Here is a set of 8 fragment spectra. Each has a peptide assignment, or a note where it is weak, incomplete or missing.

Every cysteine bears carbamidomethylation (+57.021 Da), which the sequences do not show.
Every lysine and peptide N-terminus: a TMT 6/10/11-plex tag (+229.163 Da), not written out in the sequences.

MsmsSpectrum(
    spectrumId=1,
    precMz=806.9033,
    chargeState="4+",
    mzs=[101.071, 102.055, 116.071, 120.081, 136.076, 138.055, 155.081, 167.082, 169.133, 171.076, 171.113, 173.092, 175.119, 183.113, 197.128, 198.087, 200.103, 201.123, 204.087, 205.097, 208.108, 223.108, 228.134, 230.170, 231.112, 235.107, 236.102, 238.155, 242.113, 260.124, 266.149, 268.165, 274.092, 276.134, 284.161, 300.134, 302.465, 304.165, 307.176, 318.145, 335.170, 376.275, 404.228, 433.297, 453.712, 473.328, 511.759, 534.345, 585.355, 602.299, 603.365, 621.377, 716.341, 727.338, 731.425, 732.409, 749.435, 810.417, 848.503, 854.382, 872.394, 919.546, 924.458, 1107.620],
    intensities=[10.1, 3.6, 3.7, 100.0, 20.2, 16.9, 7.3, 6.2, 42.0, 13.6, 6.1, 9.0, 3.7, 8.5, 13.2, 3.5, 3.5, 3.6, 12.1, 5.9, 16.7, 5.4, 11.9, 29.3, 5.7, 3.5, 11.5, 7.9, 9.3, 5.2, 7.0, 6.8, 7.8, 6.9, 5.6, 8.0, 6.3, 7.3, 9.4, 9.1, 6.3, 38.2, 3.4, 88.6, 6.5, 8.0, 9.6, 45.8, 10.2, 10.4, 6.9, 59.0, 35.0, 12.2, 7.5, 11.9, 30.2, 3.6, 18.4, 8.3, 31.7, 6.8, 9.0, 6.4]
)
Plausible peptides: unassigned

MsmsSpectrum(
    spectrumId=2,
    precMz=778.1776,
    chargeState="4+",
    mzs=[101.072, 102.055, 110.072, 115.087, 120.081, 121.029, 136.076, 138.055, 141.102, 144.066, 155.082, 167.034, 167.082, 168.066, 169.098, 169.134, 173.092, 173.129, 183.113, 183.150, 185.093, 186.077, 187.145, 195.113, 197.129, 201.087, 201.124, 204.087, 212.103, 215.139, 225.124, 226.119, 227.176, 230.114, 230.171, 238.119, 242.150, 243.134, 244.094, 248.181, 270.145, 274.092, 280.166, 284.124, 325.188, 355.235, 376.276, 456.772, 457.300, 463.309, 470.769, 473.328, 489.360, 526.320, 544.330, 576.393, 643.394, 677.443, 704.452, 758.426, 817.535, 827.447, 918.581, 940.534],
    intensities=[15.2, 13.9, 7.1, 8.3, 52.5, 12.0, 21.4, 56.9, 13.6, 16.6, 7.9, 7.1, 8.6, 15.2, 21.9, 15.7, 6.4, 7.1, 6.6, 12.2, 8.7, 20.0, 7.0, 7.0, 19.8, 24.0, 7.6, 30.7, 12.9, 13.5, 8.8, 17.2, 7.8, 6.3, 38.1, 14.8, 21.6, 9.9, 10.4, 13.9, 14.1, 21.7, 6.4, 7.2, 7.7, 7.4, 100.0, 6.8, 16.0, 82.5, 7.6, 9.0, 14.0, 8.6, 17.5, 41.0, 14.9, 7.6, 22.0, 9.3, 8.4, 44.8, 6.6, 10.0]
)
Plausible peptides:
1) GAVSVDS[Phospho]LAELEDGALLLQTLQLSK at M+1, 0.98
Peak assignments: 376.276 is y1, 463.309 is y2, 576.393 is y3, 704.452 is y4, 817.535 is y5, 918.581 is y6, 457.300 is b3, 544.330 is b4, 643.394 is b5, 758.426 is b6, 526.320 is b4-H2O, 827.447 is b7-H3PO4, 940.534 is b8-H3PO4, 242.150 is int GAL, 244.094 is int DGA, 355.235 is int LLQ, 101.072 is immonium Q, 102.055 is immonium E, 230.171 is tag ion

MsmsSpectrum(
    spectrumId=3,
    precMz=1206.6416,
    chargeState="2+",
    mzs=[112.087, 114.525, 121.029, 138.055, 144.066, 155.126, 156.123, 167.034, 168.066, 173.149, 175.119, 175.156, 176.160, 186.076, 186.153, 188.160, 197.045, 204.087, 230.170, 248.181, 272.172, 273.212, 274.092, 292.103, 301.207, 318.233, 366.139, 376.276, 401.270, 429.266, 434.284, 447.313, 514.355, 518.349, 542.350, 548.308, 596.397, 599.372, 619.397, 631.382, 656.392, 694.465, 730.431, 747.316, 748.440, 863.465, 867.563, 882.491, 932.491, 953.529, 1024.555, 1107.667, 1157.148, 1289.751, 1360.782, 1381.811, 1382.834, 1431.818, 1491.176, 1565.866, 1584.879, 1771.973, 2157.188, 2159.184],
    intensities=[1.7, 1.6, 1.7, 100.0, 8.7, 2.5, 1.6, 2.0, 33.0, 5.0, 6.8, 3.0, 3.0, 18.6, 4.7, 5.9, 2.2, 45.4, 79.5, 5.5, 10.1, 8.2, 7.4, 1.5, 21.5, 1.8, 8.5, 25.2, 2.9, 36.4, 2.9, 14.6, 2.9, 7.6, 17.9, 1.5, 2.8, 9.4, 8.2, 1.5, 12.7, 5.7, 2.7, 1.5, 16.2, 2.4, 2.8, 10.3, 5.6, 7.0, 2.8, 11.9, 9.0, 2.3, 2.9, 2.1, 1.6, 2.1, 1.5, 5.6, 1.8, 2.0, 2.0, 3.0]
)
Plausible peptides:
1) AQLGGPEAAKS[Phospho]DETAAK at M+1, 0.99
Peak assignments: 376.276 is y1, 447.313 is y2, 518.349 is y3, 619.397 is y4, 748.440 is y5, 863.465 is y6, 301.207 is b1, 429.266 is b2, 542.350 is b3, 599.372 is b4, 656.392 is b5, 882.491 is b7, 953.529 is b8, 1024.555 is b9, 1381.811 is b10, 730.431 is y5-H2O, 932.491 is y7-H3PO4, 1289.751 is y8-H3PO4, 1360.782 is y9-H3PO4, 1431.818 is y10-H3PO4, 1771.973 is y14-H3PO4, 1565.866 is b12-H3PO4, 273.212 is a1, 401.270 is a2, 514.355 is a3, 1157.148 is precursor-H3PO4++, 230.170 is tag ion, 1382.834 is b10 M+1

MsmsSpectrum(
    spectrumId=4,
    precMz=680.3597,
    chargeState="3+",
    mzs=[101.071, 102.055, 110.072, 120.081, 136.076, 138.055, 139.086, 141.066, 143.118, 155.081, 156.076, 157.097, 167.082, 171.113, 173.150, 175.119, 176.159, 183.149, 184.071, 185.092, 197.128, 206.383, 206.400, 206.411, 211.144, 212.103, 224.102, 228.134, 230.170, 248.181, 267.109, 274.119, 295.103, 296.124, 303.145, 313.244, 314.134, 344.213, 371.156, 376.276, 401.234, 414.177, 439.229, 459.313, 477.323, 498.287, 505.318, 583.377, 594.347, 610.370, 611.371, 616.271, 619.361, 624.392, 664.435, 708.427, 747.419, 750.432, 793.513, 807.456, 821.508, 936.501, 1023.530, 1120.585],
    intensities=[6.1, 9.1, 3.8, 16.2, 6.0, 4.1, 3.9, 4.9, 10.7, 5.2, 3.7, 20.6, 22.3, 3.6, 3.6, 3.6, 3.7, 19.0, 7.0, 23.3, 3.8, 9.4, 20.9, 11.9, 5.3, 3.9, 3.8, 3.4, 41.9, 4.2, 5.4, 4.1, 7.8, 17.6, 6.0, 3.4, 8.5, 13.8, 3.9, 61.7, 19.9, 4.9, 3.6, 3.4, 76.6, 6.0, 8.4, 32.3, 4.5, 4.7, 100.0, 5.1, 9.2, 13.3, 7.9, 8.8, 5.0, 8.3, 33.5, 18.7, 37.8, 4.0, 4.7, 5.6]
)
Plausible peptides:
1) NGPLPIPSEGS[Phospho]GFTK, 0.95
Peak assignments: 376.276 is y1, 477.323 is y2, 624.392 is y3, 344.213 is b1, 401.234 is b2, 498.287 is b3, 611.371 is b4, 708.427 is b5, 821.508 is b6, 459.313 is y2-H2O, 750.432 is y5-H3PO4, 807.456 is y6-H3PO4, 936.501 is y7-H3PO4, 1023.530 is y8-H3PO4, 1120.585 is y9-H3PO4, 594.347 is b4-NH3, 583.377 is a4, 793.513 is a6, 155.081 is int GP, 157.097 is int PS-CO, 167.082 is int PS-H2O, 183.149 is int PL-CO, 185.092 is int PS, 211.144 is int PL, 296.124 is int PSE-H2O, 314.134 is int PSE, 371.156 is int PSEG, 102.055 is immonium E, 120.081 is immonium F, 230.170 is tag ion

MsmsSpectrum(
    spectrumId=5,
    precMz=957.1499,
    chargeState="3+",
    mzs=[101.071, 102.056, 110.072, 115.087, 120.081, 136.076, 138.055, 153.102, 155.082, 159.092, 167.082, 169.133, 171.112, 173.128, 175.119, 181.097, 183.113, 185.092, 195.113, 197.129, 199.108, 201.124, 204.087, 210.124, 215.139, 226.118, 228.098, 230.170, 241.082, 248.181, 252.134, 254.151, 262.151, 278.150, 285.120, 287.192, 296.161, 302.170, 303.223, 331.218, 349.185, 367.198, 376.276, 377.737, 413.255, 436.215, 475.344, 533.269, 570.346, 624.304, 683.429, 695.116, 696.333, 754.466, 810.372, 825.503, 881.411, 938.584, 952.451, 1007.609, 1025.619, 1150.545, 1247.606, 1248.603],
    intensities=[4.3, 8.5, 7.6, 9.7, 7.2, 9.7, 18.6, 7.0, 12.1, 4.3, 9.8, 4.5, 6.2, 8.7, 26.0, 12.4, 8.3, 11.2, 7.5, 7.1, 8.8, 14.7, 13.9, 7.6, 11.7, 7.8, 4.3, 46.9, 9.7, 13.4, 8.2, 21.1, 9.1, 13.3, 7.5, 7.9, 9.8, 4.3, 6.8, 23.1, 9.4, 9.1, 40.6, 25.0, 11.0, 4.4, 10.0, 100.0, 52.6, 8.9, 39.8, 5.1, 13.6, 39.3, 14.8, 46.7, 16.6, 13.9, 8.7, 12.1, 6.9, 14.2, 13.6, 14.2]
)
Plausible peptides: none found

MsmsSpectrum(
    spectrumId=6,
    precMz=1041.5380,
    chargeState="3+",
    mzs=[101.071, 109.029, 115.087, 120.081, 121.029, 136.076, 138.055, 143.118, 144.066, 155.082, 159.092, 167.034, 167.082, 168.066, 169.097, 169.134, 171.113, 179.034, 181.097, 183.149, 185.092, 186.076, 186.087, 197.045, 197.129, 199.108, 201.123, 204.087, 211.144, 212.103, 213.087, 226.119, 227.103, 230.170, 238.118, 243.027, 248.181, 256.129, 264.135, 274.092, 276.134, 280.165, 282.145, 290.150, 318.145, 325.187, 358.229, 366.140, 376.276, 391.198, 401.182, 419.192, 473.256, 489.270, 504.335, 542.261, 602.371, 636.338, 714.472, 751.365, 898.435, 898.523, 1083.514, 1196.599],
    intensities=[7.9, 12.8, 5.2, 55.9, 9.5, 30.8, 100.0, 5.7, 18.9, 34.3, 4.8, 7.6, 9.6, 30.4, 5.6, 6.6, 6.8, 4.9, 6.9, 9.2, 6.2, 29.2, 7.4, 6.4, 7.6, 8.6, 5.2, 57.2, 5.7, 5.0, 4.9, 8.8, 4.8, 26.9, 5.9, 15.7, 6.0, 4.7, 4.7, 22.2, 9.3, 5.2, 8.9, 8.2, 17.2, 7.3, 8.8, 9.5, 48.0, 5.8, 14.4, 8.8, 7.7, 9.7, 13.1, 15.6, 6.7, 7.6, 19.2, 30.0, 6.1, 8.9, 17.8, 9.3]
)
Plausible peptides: unknown

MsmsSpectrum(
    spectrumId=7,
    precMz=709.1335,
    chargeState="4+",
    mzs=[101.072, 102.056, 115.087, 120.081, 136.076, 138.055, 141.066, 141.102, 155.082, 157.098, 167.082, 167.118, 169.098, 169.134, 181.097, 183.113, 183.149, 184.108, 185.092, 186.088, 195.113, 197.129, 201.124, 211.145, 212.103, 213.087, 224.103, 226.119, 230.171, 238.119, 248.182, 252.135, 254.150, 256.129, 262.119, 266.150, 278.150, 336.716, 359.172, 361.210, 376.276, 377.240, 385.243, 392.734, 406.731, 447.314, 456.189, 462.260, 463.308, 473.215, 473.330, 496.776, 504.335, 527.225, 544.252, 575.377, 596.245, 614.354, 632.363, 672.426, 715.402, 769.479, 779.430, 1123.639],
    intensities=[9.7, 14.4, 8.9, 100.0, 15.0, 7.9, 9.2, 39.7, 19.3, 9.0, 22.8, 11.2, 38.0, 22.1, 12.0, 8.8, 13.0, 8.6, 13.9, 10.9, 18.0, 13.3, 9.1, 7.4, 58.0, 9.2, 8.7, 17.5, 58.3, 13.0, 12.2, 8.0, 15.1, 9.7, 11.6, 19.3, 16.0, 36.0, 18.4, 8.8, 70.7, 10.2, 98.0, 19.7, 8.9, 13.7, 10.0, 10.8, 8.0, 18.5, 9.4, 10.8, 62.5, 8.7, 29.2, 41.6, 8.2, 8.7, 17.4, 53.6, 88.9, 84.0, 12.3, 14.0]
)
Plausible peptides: none found

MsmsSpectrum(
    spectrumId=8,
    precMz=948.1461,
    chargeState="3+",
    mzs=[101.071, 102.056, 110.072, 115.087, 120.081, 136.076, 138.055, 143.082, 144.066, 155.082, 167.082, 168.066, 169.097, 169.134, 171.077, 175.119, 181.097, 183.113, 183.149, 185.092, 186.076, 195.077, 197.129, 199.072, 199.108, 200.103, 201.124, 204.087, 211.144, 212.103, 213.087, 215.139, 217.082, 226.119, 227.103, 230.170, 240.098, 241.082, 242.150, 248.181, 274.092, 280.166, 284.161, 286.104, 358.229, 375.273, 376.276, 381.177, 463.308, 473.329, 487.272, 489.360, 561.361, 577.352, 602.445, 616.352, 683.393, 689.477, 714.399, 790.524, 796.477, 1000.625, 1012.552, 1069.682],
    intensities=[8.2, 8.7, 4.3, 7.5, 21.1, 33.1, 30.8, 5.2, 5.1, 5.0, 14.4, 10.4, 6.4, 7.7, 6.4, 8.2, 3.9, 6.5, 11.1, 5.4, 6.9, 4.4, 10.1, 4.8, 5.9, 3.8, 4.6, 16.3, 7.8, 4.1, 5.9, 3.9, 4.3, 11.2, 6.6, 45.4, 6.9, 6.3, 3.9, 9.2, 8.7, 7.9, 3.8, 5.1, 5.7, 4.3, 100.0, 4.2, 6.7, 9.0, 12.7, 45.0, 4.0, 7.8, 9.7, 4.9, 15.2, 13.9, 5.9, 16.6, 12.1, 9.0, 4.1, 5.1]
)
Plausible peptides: unidentified

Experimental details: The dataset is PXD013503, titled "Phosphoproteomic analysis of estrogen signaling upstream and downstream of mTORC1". Source species: Homo sapiens. For these measurements the instrument was Q Exactive.